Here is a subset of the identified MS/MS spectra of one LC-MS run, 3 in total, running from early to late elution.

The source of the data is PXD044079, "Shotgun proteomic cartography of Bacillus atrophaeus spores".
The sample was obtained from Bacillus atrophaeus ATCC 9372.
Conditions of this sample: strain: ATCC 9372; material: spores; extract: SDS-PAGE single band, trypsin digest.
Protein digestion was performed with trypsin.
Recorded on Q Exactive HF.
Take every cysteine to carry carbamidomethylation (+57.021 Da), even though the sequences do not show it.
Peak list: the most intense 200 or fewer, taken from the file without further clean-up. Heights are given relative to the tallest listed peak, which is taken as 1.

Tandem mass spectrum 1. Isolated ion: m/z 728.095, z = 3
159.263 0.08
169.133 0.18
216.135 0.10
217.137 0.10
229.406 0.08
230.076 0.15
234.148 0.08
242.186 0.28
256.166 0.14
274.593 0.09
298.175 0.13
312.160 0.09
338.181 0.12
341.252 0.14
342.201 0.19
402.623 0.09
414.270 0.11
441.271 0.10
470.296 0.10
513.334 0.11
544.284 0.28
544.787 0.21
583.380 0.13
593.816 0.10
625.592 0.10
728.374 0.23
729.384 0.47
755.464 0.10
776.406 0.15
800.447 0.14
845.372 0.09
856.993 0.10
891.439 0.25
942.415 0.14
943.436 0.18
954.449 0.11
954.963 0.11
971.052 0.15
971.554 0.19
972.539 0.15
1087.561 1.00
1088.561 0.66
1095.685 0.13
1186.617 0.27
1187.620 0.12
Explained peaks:
- y7, 776.406
- y8 +D, 891.439
- y10 +PV, 1087.561
- y10++, 544.284
- y11 +V, 1186.617
- y11++, 593.816
- y15++, 800.447
- y16++ +I, 856.993
- y18++ +VE, 971.052
- b2 +LK, 242.186
- b3 +V, 341.252
- b4 +E, 470.296
- b5 +I, 583.380
- internal-SK, 216.135
- internal-VEI, 342.201
- internal-VVSK, 414.270
- internal-VEIV, 441.271
- y10++ 13C, 544.787
- y18++ 13C, 971.554
- y10 13C, 1088.561
- y11 13C, 1187.620
Hits:
1) LKVEIVVSKVPVDQVTETAK | 90%

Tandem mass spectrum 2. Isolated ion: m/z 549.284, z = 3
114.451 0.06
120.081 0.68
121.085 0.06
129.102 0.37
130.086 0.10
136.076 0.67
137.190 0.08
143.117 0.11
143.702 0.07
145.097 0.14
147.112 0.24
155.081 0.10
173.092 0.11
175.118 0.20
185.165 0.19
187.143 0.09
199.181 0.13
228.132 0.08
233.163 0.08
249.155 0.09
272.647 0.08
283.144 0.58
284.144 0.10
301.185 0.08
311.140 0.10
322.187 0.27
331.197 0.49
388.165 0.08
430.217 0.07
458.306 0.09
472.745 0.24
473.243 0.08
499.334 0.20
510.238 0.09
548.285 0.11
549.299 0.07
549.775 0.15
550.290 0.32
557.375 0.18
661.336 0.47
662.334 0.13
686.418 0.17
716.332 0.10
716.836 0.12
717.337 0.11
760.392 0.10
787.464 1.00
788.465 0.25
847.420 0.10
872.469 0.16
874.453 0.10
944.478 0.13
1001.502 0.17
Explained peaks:
- y1 +K, 147.112
- y3 +PS, 331.197
- y6 +GCI, 661.336
- y7 +V, 760.392
- y8 +N, 874.453
- b2 +AT, 173.092
- y1-H2O, 129.102
- y1-NH3, 130.086
- b2-H2O, 155.081
- a2, 145.097
- internal-LGG, 228.132
- internal-CLN, 388.165
- y6 13C, 662.334
Hits:
1) ATLGGVCLNVGCIPSK | 90%

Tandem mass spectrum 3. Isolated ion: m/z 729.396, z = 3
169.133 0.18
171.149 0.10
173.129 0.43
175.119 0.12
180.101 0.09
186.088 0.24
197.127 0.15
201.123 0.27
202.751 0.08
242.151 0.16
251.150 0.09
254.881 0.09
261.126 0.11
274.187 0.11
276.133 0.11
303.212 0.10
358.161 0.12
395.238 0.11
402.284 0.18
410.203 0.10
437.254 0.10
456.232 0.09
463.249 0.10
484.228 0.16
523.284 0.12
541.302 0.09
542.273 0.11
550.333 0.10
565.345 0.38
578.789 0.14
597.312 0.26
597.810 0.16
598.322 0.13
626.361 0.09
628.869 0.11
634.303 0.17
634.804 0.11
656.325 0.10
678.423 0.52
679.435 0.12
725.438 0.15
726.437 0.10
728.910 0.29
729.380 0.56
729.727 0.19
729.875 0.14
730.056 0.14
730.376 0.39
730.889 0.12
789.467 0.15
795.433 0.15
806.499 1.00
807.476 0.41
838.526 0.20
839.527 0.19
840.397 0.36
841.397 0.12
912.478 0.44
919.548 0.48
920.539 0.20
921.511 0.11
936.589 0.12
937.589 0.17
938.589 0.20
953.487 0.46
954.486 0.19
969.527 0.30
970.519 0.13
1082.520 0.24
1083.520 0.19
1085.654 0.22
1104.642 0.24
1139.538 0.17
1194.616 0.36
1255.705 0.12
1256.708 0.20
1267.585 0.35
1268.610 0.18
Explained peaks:
- y2 +RK, 303.212
- y3 +V, 402.284
- y4 +Y, 565.345
- y5 +I, 678.423
- y9, 1104.642
- y13++, 795.433
- b3 +AGF, 276.133
- b5 +AH, 484.228
- b6 +L, 597.312
- b8 +QD, 840.397
- b9 +L, 953.487
- b10 +E, 1082.520
- b11 +G, 1139.538
- b12 +Q, 1267.585
- b12++, 634.303
- y6-NH3, 789.467
- y6-NH3++, 395.238
- a5, 456.232
- internal-GQ, 186.088
- internal-LQ, 242.151
- internal-HL, 251.150
- internal-DLE, 358.161
- b12++ 13C, 634.804
- b8 13C, 841.397
- b9 13C, 954.486
- b10 13C, 1083.520
Hits:
1) AGFAHLQDLEGQIQIYVRK | 99%